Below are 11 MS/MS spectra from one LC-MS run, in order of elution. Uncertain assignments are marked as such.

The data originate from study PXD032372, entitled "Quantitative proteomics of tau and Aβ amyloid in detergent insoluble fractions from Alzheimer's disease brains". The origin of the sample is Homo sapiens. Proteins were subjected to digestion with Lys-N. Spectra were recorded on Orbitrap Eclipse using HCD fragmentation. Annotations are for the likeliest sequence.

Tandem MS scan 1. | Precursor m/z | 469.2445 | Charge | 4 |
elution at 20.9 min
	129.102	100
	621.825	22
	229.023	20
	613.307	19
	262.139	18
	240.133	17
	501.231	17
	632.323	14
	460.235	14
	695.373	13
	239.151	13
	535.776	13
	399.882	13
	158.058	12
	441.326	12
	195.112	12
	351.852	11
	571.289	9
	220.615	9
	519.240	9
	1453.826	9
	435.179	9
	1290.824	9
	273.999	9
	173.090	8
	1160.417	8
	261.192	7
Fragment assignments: y2 +KD at 262.139; y4 +EQ at 519.240; y5 +L at 632.323; b11++ at 621.825; y4-H2O at 501.231; b4-NH3++ at 220.615; b11-NH3++ at 613.307
Best candidate: KGRDLEQKDTALEQKD
P(correct): 0.90
Next best: n/a
Mods: none
Explained intensity: 26%
Bond coverage: 3 of 15
Protein: Microtubule-associated protein 1A (MAP1A, P78559)
Residues whose order the peaks leave open: K1-A11, E13-Q14, K15-D16

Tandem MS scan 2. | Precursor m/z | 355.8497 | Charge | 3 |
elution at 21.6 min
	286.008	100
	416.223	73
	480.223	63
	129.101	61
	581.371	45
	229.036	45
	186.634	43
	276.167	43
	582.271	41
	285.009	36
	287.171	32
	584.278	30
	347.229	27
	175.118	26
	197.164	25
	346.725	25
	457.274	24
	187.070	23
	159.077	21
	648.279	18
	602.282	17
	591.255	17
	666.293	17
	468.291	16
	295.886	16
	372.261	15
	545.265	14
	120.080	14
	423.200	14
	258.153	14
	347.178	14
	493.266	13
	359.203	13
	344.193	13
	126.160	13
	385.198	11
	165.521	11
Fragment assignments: y1 +R at 175.118; y2 +T at 276.167; y3 +M[Oxidation] at 423.200; y4 +G at 480.223; y6 +GE at 666.293; b3 +KSA at 287.171; b5 +IG at 457.274; y2-H2O at 258.153; y3-CH4SO at 359.203; y4-CH4SO at 416.223; y5-CH4SO at 545.265; y5-H2O at 591.255; y6-H2O at 648.279
Best candidate: KSAIGEGM[Oxidation]TR
P(correct): 0.99
Next best: n/a
Mods: oxidation on M8
Explained intensity: 35%
Bond coverage: 7 of 9
Residues whose order the peaks leave open: K1-A3

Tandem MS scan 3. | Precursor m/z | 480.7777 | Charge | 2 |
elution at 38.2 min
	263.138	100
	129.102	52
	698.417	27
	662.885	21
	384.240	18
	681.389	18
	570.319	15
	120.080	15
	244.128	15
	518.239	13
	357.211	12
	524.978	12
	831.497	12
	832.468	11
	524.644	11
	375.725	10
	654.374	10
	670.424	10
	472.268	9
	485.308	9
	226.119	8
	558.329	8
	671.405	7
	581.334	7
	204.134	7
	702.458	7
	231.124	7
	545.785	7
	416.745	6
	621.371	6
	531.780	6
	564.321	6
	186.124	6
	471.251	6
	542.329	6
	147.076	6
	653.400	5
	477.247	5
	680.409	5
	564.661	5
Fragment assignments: y2 +PF at 263.138; b2 +KD at 244.128; b3 +I at 357.211; b4 +K at 485.308; b6 +NV at 698.417; b2-H2O at 226.119; b5-H2O at 581.334; b6-H2O at 680.409; b6-NH3 at 681.389; a6 at 670.424; prec-NH3++ at 472.268; int DIKN at 471.251; immonium F at 120.080
Best candidate: KDIKNVPF
P(correct): 0.99
Next best: n/a
Mods: none
Explained intensity: 46%
Bond coverage: 4 of 7
Protein: Stress-70 protein, mitochondrial (HSPA9, P38646)
Residues whose order the peaks leave open: K1-D2, N5-V6, P7-F8

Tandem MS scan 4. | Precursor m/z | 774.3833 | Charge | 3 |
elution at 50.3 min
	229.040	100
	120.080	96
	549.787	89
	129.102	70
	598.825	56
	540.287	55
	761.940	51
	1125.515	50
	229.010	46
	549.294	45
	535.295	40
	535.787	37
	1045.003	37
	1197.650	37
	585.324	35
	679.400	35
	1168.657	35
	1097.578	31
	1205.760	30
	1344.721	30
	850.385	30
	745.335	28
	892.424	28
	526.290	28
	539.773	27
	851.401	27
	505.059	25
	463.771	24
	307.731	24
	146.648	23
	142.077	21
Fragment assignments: y7 at 850.385; y9 +FQ at 1125.515; b6 at 679.400; b10 at 1097.578; b10++ at 549.294; b11++ +V at 598.825; b10-H2O++ at 540.287; immonium F at 120.080
Best candidate: KERPPAPSSFVFQEETKEQS
P(correct): 0.60
Next best: something unlisted [0.40]

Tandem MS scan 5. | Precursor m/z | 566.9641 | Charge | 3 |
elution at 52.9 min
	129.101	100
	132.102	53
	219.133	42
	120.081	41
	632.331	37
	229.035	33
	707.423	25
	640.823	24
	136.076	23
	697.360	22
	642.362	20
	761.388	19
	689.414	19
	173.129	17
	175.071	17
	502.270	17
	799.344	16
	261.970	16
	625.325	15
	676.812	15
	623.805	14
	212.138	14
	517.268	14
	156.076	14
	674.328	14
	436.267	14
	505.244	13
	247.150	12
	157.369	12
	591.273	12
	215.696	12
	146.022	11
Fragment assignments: y1 +L at 132.102; y2 +S at 219.133; b4 at 436.267; b7 +IGT at 707.423; b12++ at 640.823; b13++ +I at 697.360; b7-H2O at 689.414; b10-H2O++ at 517.268
Best candidate: KAHVIGTPC[Carbamidomethyl]STQISSL
P(correct): 0.90
Next best: n/a
Mods: carbamidomethylation on C9
Explained intensity: 29%
Bond coverage: 6 of 15
Protein: Oligodendrocyte-myelin glycoprotein (OMG, P23515)
Residues whose order the peaks leave open: K1-V4, I5-T7, P8-Q12

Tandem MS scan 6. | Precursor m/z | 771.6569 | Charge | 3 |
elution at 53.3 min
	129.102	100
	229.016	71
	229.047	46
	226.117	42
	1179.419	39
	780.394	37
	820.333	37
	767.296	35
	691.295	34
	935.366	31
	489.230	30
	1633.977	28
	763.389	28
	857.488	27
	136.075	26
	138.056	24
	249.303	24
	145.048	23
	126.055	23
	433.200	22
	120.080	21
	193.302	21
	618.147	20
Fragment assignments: y3 +ERE at 433.200; y5 +EE at 691.295; y6 +E at 820.333; y7 +D at 935.366; y9 +DE at 1179.419; y12++ +PQE at 767.296; b6 at 780.394; immonium Y at 136.075
Best candidate: KYPDLYPQEDEDEEEERE
P(correct): 0.90
Next best: n/a
Mods: none
Explained intensity: 33%
Bond coverage: 6 of 17
Protein: Mitochondrial intermembrane space import and assembly protein 40 (CHCHD4, Q8N4Q1)
Residues whose order the peaks leave open: K1-Y6, P7-E9, D10-E11, E16-E18

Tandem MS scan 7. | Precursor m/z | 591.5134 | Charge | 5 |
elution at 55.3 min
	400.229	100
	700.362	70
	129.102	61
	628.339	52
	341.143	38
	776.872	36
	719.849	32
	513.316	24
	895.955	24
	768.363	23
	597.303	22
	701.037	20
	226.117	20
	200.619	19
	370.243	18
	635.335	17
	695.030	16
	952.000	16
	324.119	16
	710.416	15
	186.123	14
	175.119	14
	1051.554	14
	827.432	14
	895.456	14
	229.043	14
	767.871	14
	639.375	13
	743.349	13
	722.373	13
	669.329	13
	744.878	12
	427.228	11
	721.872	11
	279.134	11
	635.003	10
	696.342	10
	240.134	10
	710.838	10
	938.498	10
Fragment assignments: y1 +R at 175.119; y3 +PQ at 400.229; y3++ at 200.619; y4 +L at 513.316; y5 +D at 628.339; y7++ +PQ at 427.228; y9 +PT at 1051.554; b3 +KQL at 370.243; b6 +PTA at 639.375; b7 +A at 710.416; b17++ at 895.456; b17+++ at 597.303; b18++ +I at 952.000; b18+++ at 635.003; b20+++ +PT at 701.037; y12-NH3++ at 700.362; b2-NH3 at 240.134; int PQ at 226.117; int PQD at 341.143; b18+++ isotope at 635.335; b17++ isotope at 895.955
Best candidate: KQLPTAAPDKTEVTGDHIPTPQDLPQR
P(correct): 0.90
Next best: n/a
Mods: none
Explained intensity: 61%
Bond coverage: 10 of 26
Protein: cAMP-regulated phosphoprotein 19 (ARPP19, P56211)
Residues whose order the peaks leave open: K1-L3, P4-A6, P8-H17, P19-T20, P21-Q22, P25-Q26

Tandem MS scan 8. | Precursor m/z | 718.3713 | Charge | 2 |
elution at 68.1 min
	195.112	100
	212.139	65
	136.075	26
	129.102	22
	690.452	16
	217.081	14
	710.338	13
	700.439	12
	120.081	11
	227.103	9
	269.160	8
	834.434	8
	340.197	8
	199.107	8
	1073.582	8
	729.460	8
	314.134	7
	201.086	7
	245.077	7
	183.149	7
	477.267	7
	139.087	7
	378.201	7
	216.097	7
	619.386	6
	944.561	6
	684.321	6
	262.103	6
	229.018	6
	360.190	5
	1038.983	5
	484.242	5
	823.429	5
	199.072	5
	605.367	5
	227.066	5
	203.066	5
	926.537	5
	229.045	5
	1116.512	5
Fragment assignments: y2 +NE at 262.103; b7 at 729.460; b9 +NT at 944.561; b10 +E at 1073.582; y2-NH3 at 245.077; b9-H2O at 926.537; immonium F at 120.081
Best candidate: KLFIGGLNTETNE
P(correct): 0.90
Next best: n/a
Mods: none
Explained intensity: 11%
Bond coverage: 4 of 12
Residues whose order the peaks leave open: K1-L7, N8-T9, N12-E13

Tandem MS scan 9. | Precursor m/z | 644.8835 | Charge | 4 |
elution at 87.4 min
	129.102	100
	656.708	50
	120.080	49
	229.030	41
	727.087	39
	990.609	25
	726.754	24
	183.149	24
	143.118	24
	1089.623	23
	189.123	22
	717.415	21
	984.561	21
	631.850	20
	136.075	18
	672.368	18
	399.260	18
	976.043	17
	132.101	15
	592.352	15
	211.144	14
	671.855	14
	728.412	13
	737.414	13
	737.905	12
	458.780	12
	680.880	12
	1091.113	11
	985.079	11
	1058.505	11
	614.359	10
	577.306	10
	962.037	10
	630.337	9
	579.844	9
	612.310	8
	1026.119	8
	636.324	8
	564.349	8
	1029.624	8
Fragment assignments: y1 +I at 132.101; y2 +G at 189.123; y4 +PL at 399.260; y9 at 990.609; b13++ at 680.880; b14++ +L at 737.414; b18++ at 984.561; b18+++ at 656.708; b20++ +PL at 1089.623; b20+++ at 726.754; b2-NH3 at 211.144; b13-NH3++ at 672.368; b14-H2O++ at 728.412; b18-NH3++ at 976.043; int PRQPL at 592.352; b20+++ isotope at 727.087
Best candidate: KVTGETRVLSSTTLLPRQPLPLGI
P(correct): 0.90
Next best: n/a
Mods: none
Explained intensity: 43%
Bond coverage: 7 of 23
Protein: Paralemmin-1 (PALM, O75781)
Residues whose order the peaks leave open: K1-T13, P16-Q18, P19-L20, P21-L22

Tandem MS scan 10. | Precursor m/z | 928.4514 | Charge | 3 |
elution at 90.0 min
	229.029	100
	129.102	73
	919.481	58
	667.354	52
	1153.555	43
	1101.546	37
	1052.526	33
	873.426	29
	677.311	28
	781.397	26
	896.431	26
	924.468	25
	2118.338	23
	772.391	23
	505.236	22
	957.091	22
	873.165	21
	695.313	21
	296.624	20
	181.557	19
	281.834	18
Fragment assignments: y6 at 667.354; y7 +N at 781.397; y8 +D at 896.431; y10 +GV at 1052.526; y11 +T at 1153.555; b7 at 772.391; b8 +T at 873.426; b10 +LD at 1101.546; b12++ +QC[Carbamidomethyl] at 695.313
Best candidate: KTTPTGWTLDQC[Carbamidomethyl]IQTGVDNPGHPFI
P(correct): 0.90
Next best: n/a
Mods: carbamidomethylation on C12
Explained intensity: 40%
Bond coverage: 9 of 24
Protein: Creatine kinase U-type, mitochondrial (CKMT1A, P12532)
Residues whose order the peaks leave open: K1-W7, L9-D10, Q11-C12, I13-Q14, G16-V17, P20-I25

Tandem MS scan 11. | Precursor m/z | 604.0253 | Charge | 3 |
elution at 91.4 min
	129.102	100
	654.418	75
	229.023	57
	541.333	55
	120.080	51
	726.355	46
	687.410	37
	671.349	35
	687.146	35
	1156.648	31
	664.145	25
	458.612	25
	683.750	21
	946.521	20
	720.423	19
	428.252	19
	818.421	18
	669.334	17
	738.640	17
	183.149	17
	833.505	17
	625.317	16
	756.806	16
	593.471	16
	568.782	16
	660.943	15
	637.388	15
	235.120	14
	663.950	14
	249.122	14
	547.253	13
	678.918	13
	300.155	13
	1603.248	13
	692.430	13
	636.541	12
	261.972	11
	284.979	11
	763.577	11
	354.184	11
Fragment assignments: y6 at 671.349; y7 +F at 818.421; y8 +K at 946.521; y10 +PI at 1156.648; b4 at 428.252; b5 +I at 541.333; b6 +L at 654.418; b12++ at 687.410; b6-NH3 at 637.388; int EAV at 300.155; int PIKFPH at 720.423; immonium F at 120.080
Best candidate: KEAVILPIKFPHLFTG
P(correct): 0.90
Next best: n/a
Mods: none
Explained intensity: 39%
Bond coverage: 7 of 15
Residues whose order the peaks leave open: K1-V4, P7-I8, P11-H12, L13-G16